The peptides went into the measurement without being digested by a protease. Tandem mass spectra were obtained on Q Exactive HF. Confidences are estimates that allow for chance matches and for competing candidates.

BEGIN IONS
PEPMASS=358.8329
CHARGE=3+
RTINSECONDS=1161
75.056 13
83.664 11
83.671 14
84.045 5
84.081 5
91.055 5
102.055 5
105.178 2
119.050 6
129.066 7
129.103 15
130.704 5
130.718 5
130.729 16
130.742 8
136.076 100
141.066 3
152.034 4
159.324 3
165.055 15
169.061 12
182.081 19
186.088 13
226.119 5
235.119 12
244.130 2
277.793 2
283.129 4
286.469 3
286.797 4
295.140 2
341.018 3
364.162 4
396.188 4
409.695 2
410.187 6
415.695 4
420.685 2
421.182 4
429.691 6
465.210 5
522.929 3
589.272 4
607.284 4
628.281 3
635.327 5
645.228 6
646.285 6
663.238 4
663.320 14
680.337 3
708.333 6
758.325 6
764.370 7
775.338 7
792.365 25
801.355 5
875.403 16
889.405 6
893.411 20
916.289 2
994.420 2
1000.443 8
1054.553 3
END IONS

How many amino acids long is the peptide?
9 amino acid residues.

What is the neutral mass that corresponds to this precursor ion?
It is 1073.477 Da, since (m/z − 1.00728) × 3 gives that value.

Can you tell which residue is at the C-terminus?
Y = tyrosine.

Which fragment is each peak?
182.081 is y1, 283.129 is y2, 646.285 is y5, 889.405 is y7, 186.088 is b2, 663.320 is b6, 792.365 is b7, 893.411 is b8, 1000.443 is y8-NH3, 169.061 is b2-NH3, 775.338 is b7-NH3, 875.403 is b8-H2O, 635.327 is a6, 764.370 is a7, 235.119 is PH internal, 244.130 is DK internal, 364.162 is PHE internal, 465.210 is PHET internal, 84.045 is imm. E-H2O, 84.081 is imm. K-NH3, 102.055 is imm. E, 136.076 is imm. Y

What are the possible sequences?
GQDKPHETY
Confidence in the match: secure

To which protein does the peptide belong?
General transcription factor 3C polypeptide 1 (GTF3C1, Q12789), residues 604 to 612.